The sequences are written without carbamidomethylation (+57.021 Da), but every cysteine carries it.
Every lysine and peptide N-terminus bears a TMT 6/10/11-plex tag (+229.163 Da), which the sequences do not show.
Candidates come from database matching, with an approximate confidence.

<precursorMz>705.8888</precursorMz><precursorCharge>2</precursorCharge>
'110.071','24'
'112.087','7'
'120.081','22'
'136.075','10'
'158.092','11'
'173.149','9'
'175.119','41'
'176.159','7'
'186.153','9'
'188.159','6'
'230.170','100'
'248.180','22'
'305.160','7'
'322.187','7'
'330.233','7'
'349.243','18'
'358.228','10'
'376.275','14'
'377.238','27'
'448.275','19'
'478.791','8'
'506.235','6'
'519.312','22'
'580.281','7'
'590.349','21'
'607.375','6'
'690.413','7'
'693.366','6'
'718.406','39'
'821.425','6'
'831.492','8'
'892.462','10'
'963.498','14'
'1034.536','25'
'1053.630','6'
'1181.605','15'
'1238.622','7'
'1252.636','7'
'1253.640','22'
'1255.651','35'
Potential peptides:
1. FAAAQIGNSFR 0.99
Modified residues: only the fixed ones
Molecular formula: C61[13C]4H100N17[15N]O17
Mass error: +0.9 ppm
Bonds covered: 8 of 10
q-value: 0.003
From protein: Glycine--tRNA ligase (Gars1, Q9CZD3)
Location: 311-321
Species: Mus musculus
Order taken from the database: G7-S9
Assigned peaks: 112.087 = imm R-17, 120.081 = imm F, 158.092 = y1-17, 175.119 = y1, 230.170 = whole tag, 305.160 = y2-17, 322.187 = y2, 349.243 = a1, 377.238 = b1, 448.275 = b2, 506.235 = y4-17, 519.312 = b3, 580.281 = y5, 590.349 = b4, 690.413 = a5, 693.366 = y6, 718.406 = b5, 821.425 = y7, 831.492 = b6, 892.462 = y8, 963.498 = y9, 1034.536 = y10

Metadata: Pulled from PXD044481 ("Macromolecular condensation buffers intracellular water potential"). The biological material was derived from Mus musculus. Recorded for this sample: material: primary lung fibroblasts; tmt channels: control, hypoosmotic, hyperosmotic, low temperature, high temperature (duplicates) mixed in one run. Protein digestion was performed with trypsin. The peptide ions were fragmented by HCD; the mass spectrometer was Q Exactive.